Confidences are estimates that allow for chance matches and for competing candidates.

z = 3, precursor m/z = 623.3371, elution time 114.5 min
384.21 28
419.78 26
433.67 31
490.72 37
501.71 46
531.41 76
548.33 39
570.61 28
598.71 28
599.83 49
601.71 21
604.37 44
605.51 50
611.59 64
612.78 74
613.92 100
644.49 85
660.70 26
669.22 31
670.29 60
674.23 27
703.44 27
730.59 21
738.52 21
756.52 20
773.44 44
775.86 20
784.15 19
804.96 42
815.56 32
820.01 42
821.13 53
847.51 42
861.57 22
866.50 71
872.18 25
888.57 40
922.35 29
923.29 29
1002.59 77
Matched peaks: 531.41 is y5, 644.49 is y6, 773.44 is y7, 888.57 is y8, 1002.59 is y9, 501.71 is y9²⁺, 599.83 is y11²⁺, 775.86 is y14²⁺, 670.29 is b5, 384.21 is b6²⁺, 866.50 is b7, 490.72 is b8²⁺, 548.33 is b9²⁺, 612.78 is b10²⁺, 669.22 is b11²⁺, 804.96 is b14²⁺, 861.57 is b15²⁺, 756.52 is y7-NH3
Peptide call: [Carbamidomethyl]-FIHQSPVNDELSALIK (weak) / FIH[Carbamidomethyl]QSPVNDELSALIK (very weak)
These differ only in where the modification sits.

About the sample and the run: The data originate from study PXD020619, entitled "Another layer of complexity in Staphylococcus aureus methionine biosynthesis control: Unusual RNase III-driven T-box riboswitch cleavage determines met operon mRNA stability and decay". Species sampled: Staphylococcus aureus subsp. aureus str. Newman. Enzyme: trypsin. Precursor fragmentation: CID. Fragment tolerance: 0.5 m/z.